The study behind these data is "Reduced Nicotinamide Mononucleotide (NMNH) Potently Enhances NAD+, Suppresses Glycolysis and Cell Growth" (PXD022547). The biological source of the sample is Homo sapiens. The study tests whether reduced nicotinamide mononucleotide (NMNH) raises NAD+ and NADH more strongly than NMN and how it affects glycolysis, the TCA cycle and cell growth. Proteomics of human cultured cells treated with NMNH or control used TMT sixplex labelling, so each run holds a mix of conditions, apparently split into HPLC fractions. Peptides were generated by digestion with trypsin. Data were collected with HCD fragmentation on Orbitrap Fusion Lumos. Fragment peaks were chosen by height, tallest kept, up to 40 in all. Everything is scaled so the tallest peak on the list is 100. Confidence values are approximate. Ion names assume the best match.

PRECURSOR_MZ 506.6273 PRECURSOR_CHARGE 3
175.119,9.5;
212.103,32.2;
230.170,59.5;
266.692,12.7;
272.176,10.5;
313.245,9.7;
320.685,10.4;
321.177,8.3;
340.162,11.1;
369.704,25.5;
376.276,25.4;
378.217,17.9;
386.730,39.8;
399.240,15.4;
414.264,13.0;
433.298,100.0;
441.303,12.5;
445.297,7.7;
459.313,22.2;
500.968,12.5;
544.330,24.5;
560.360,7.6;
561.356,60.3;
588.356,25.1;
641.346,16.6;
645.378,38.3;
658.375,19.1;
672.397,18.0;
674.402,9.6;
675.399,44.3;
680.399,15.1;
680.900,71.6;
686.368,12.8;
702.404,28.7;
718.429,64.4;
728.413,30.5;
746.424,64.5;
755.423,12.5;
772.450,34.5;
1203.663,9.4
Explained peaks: 376.276 -> y1, 433.298 -> y2, 561.356 -> y3, 675.399 -> y4, 772.450 -> y5, 386.730 -> y5(2+), 459.313 -> b2, 588.356 -> b3, 645.378 -> b4, 746.424 -> b5, 544.330 -> y3-NH3, 658.375 -> y4-NH3, 755.423 -> y5-NH3, 378.217 -> y5-NH3(2+), 441.303 -> b2-H2O, 728.413 -> b5-H2O, 560.360 -> a3, 718.429 -> a5, 212.103 -> PN internal, 340.162 -> PNQ internal, 230.170 -> tag ion
Hits:
- K[TMT6plex]TEGTPNQGK[TMT6plex] [good, 85%]
- [TMT6plex]-KTEGTPNQGK[TMT6plex] [speculative, 15%]
Same sequence; the site is what is uncertain.
Molecular formula: C59[13C]8H114N16[15N]2O21
Mass error: -0.9 ppm
Intensity explained: 70%
Source protein: Ribosome-binding protein 1 (RRBP1, Q9P2E9)
Position in protein: 231-240
Order not shown by the fragments: K1-T2